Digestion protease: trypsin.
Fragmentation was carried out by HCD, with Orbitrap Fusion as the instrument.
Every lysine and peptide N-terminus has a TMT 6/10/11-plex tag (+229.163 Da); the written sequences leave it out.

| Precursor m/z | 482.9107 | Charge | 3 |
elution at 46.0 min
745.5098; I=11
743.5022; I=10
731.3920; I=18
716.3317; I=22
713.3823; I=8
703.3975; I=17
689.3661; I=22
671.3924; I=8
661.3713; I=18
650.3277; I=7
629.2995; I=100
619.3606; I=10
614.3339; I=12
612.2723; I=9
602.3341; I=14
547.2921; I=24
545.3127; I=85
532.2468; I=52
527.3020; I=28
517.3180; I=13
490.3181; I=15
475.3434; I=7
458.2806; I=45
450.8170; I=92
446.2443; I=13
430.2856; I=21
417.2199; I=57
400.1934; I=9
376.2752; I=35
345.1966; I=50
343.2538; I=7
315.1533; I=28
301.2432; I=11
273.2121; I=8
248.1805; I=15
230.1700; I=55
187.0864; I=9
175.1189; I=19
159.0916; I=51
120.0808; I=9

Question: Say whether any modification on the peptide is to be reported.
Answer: Nope.

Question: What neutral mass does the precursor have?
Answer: Subtract 1.00728 from the m/z and multiply the result by 3: 1445.710 Da.

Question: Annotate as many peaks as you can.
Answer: 175.1189 (y1), 417.2199 (y3), 532.2468 (y4), 629.2995 (y5), 315.1533 (y5++), 716.3317 (y6), 345.1966 (b1), 458.2806 (b2), 545.3127 (b3), 731.3920 (b4), 400.1934 (y3-NH3), 612.2723 (y5-NH3), 527.3020 (b3-H2O), 713.3823 (b4-H2O), 430.2856 (a2), 517.3180 (a3), 703.3975 (a4), 159.0916 (imm(W)), 230.1700 (cleaved tag)

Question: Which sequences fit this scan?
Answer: DISWSPDNQR [high]